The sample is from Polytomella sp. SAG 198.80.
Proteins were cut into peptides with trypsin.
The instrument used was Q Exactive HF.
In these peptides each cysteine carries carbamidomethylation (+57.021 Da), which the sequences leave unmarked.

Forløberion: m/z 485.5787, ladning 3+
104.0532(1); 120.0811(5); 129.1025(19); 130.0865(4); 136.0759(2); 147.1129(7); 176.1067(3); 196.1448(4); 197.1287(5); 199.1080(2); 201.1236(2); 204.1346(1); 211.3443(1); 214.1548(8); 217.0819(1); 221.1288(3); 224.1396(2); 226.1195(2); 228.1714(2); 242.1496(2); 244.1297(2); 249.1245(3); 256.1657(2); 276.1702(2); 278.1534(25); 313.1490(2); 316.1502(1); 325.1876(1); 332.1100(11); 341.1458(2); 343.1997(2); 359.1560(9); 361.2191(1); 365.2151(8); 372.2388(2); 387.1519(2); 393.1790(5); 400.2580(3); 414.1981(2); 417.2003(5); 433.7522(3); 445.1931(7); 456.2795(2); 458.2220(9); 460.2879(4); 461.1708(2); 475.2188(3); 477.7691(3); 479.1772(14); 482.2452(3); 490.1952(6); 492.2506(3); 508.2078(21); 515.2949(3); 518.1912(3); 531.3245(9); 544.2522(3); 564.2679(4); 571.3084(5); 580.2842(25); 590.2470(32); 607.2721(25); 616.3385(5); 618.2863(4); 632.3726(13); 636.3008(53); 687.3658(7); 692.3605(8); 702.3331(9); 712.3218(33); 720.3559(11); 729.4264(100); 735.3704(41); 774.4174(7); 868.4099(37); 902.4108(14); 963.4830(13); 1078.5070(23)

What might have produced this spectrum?
* KFTDDIVKDDMK (confidence 99%)

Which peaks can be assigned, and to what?
104.0532 imm(M)
120.0811 imm(F)
129.1025 y1-H2O
130.0865 y1-NH3
147.1129 y1
217.0819 int. TD
221.1288 int. FT-CO
228.1714 int. VK
244.1297 int. KD
249.1245 int. FT
276.1702 b2
278.1534 y2
332.1100 int. TDD
343.1997 int. VKD
359.1560 int. KDD
393.1790 y3
445.1931 int. TDDI
456.2795 int. DIVK
458.2220 int. VKDD
475.2188 b4-NH3
479.1772 int. FTDD
482.2452 y8^2
490.1952 y4-H2O
492.2506 b4
508.2078 y4
580.2842 b10-H2O^2
590.2470 b5-NH3
607.2721 b5
618.2863 y5-H2O
636.3008 y5
692.3605 a6
720.3559 b6
735.3704 y6
963.4830 y8
1078.5070 y9